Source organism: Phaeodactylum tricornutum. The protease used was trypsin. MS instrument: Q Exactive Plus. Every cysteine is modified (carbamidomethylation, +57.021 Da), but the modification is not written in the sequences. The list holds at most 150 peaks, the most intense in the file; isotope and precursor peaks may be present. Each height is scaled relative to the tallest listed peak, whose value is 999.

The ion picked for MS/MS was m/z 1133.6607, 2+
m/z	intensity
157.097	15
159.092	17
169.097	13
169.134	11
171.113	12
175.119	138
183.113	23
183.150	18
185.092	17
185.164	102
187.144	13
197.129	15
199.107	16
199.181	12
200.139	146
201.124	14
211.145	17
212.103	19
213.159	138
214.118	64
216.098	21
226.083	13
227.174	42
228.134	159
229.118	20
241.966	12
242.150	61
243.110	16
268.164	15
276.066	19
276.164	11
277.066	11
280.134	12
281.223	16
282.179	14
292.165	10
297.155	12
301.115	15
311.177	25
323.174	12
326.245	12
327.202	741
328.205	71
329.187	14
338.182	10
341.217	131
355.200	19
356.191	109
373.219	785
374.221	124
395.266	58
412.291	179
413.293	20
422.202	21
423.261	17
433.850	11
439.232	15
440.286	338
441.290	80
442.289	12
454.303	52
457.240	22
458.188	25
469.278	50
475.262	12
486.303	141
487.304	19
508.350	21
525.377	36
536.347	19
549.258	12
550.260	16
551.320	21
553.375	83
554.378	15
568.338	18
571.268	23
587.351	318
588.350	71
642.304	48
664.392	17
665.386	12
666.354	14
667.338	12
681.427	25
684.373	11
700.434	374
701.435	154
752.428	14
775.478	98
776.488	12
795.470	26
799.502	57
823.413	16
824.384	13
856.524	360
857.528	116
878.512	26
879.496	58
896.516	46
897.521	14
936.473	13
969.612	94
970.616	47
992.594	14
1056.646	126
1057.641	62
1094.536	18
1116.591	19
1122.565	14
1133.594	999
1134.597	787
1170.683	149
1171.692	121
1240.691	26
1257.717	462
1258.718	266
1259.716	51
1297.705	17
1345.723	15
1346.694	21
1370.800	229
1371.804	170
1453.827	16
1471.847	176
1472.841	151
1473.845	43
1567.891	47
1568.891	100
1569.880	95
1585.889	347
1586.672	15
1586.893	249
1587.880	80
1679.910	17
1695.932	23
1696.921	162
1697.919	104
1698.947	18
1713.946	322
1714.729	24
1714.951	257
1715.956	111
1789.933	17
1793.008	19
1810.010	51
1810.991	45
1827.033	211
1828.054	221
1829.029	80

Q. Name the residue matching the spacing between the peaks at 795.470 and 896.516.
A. The interval measures 101.046 and matches threonine (T), residue mass 101.048.

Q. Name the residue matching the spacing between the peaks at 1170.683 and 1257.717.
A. Measured gap 87.034 versus residue mass 87.032: a match to serine (S).

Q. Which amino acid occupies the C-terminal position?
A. Arginine, written R.

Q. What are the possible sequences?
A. IVNILQNTLSNSIGVITLPTR [secure]

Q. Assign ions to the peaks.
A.
mz,ion
175.12,y(1)
276.16,y(2)
373.22,y(3)
486.30,y(4)
587.35,y(5)
700.43,y(6)
799.50,y(7)
856.52,y(8)
969.61,y(9)
1056.65,y(10)
1170.68,y(11)
1257.72,y(12)
1370.80,y(13)
1471.85,y(14)
1585.89,y(15)
1713.95,y(16)
1827.03,y(17)
213.16,b(2)
327.20,b(3)
440.29,b(4)
553.38,b(5)
681.43,b(6)
795.47,b(7)
896.52,b(8)
1297.71,b(12)
356.19,y(3)-NH3
469.28,y(4)-NH3
1240.69,y(12)-NH3
1453.83,y(14)-H2O
1567.89,y(15)-H2O
1695.93,y(16)-H2O
1696.92,y(16)-NH3
1810.01,y(17)-NH3
423.26,b(4)-NH3
536.35,b(5)-NH3
878.51,b(8)-H2O
879.50,b(8)-NH3
185.16,a(2)
412.29,a(4)
525.38,a(5)
157.10,GV internal
171.11,IG internal
183.11,LS-H2O internal
183.15,LP-CO internal
199.11,PT internal
199.18,IL-CO internal
200.14,NI-CO internal
201.12,LS internal
211.15,LP internal
214.12,VN internal
216.10,NT internal
227.17,IL internal
228.13,NI internal
242.15,LQ internal
243.11,QN internal
341.22,NIL internal
457.24,LQNT internal
328.21,b(3) 13C
374.22,y(3) 13C
413.29,a(4) 13C
441.29,b(4) 13C
442.29,b(4) 13C2
487.30,y(4) 13C
554.38,b(5) 13C
588.35,y(5) 13C
701.44,y(6) 13C
857.53,y(8) 13C
897.52,b(8) 13C
970.62,y(9) 13C
1057.64,y(10) 13C
1171.69,y(11) 13C
1258.72,y(12) 13C
1259.72,y(12) 13C2
1371.80,y(13) 13C
1472.84,y(14) 13C
1473.85,y(14) 13C2
1586.89,y(15) 13C
1697.92,y(16)-NH3 13C
1714.95,y(16) 13C
1715.96,y(16) 13C2